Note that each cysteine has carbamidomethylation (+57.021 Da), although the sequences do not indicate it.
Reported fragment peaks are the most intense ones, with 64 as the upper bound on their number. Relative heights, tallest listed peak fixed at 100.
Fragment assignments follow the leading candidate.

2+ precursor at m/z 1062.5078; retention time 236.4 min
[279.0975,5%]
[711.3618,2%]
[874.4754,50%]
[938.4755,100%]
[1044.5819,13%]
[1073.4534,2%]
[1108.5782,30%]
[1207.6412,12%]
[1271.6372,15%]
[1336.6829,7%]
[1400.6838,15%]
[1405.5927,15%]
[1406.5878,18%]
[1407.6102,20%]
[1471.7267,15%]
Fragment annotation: 938.4755 (y8) | 874.4754 (y8-CH4SO) | 1108.5782 (y10) | 1271.6372 (y11) | 1400.6838 (y12) | 1471.7267 (y13) | 1044.5819 (y10-CH4SO) | 1207.6412 (y11-CH4SO) | 1336.6829 (y12-CH4SO) | 279.0975 (b2) | 1073.4534 (b9)
First choice: YDLNFAEYGIPGLTFM[Oxidation]TR
Match confidence: very likely
Theoretical neutral mass: 2123.0034 Da
Precursor mass error: -1.1 ppm
Explained intensity: 83%
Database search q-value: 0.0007
Protein: Basic-amino-acid specific porin OprD (oprD, Q88NK1)
Residues the ladder does not order: Y1-D2, L3-F5, P11-R18

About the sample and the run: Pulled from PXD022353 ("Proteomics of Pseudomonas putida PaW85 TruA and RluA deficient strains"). Sample origin: Pseudomonas putida KT2440. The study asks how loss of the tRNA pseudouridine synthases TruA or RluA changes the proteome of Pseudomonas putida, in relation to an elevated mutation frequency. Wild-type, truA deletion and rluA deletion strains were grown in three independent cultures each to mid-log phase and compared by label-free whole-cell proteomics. Conditions of this sample: strain: PaW85 (KT2440 isogenic); material: whole cells; genotype: wild type; medium: M9 glucose + casamino acids; time: mid-log phase. Protein cleavage by trypsin. Mass spectrometer: LTQ Orbitrap XL.